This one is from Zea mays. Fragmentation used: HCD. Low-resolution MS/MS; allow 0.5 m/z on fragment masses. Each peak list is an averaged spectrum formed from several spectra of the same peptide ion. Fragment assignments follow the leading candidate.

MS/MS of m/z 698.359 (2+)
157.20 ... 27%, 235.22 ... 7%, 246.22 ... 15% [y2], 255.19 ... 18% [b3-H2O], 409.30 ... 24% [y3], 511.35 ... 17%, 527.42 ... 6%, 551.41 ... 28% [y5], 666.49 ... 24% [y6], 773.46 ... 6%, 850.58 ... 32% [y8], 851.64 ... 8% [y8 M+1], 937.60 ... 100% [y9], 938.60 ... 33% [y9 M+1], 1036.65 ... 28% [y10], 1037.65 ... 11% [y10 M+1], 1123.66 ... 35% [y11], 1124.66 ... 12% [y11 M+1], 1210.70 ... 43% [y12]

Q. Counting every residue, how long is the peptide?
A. The peptide has 14 residues.

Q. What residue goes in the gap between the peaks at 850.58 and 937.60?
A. Observed difference: 87.02. Matching residue: serine (S). Residue mass: 87.03.

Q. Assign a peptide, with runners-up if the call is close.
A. NASSVSLADAAYVK
Certainty: very high

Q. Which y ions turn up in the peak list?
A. y2, y3, y5, y6, y8, y9, y10, y11 and y12.